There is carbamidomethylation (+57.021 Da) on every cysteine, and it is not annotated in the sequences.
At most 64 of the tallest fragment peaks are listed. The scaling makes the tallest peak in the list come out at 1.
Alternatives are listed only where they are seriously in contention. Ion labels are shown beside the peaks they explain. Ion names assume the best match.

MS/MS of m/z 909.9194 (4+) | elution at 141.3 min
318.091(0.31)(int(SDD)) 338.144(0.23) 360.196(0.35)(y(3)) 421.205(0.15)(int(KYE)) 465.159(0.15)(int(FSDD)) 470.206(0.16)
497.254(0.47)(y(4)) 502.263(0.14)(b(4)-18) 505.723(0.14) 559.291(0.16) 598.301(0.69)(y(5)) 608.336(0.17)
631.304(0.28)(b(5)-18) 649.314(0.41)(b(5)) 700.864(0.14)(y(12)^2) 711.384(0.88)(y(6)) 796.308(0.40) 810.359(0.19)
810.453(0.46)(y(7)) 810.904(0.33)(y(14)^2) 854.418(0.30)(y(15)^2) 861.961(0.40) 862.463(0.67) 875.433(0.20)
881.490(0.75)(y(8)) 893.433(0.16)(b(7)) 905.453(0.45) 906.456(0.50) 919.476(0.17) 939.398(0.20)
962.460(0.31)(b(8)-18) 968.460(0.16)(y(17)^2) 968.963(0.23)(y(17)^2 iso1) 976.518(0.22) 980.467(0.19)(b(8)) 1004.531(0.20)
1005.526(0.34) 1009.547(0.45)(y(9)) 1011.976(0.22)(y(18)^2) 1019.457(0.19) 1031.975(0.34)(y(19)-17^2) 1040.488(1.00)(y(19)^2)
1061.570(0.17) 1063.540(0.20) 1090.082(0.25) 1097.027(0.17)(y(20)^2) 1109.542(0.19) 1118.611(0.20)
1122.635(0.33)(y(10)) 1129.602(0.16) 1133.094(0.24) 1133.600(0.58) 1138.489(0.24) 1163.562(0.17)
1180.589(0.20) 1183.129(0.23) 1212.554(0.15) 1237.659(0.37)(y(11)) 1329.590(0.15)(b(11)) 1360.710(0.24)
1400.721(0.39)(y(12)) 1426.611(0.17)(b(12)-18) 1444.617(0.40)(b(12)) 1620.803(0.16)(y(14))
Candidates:
1. EVKYEPFSFSDDIGSNNSGYYDLQAVLTHQGR - very likely
Modifications: none | Molecular formula: C161H234N42O55 | Share of listed intensity explained: 57% | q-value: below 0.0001 | Protein's organism: Sparus aurata | Neutral mass: 3635.648 Da
Probably mixed in: EHAMPMLEAQMVSGGIIDPVNSHRVPIDVAYQK, charge 4, m/z 908.96; its peaks: b(3) 338.144, y(5) 608.336, b(7) 810.359, b(8) 939.398, b(10) 1138.489

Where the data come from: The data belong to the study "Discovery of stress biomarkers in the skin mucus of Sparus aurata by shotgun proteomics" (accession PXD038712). The biological material was derived from Sparus aurata. Skin mucus diluted, solubilised with DTT/EDTA buffer, cleaned up with a 2D clean-up kit, SP3 preparation, trypsin/LysC digestion; nanoLC C18 (50 cm) on Q Exactive, positive DDA top-10 HCD. The sample: material: skin mucus; treatment: hypoxia. Proteolytic enzyme: trypsin. Mass spectrometer: Q Exactive.